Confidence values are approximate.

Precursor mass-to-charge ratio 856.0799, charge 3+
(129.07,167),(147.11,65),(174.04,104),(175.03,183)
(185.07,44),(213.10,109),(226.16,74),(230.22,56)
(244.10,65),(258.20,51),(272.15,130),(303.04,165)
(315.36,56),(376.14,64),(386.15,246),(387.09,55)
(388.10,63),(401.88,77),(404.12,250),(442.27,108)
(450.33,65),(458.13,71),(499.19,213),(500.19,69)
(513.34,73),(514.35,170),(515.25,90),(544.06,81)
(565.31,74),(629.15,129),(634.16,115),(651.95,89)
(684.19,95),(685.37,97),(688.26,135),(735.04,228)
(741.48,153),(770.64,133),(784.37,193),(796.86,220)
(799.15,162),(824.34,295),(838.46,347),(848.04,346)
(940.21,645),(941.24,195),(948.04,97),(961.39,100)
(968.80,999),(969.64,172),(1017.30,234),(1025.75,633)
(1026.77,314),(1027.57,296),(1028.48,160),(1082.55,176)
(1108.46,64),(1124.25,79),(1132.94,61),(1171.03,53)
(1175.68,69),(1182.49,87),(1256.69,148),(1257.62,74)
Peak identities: 175.03 -> y1, 634.16 -> y5, 401.88 -> y7++, 1256.69 -> y11, 629.15 -> y11++, 458.13 -> y12+++, 735.04 -> y13++, 799.15 -> y15++, 940.21 -> y19++, 968.80 -> y20++, 1025.75 -> y21++, 684.19 -> y21+++, 1132.94 -> y23++, 174.04 -> b1, 303.04 -> b2, 404.12 -> b3, 688.26 -> b6, 784.37 -> y7-H2O, 386.15 -> b3-H2O, 499.19 -> b4-H2O, 838.46 -> b8-H2O, 376.14 -> a3, 770.64 -> y14++ or b16++, 387.09 -> b3-H2O iso1, 500.19 -> b4-H2O iso1, 1257.62 -> y11 iso1
Peptide: (ac)-METLNGPAGGGAPDTKPQPAGQHHR
Assignment confidence: 99%
Not ruled out: none close
Mods: acetylation on the N-terminus; Precursor mass error: +1.4 ppm; Intensity explained: 54%; Cleavages seen: 13 of 24; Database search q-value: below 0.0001; Protein match: Microtubule cross-linking factor 1 (Mtcl1, Q3UHU5); Residues: 1-25; Measured neutral mass: 2565.218 Da

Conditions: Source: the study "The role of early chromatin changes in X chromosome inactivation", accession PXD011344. Taxon: Mus musculus. The sample: strain: TX1072 female embryonic stem cell line or derived clone; material: embryonic stem cell nuclear extract; extract: anti-FLAG immunoprecipitation, on-bead digest. Proteolysis: trypsin. The spectra come from Orbitrap Fusion, and fragmentation was by HCD. Fragments were measured at unit resolution, so match them within 0.5 m/z.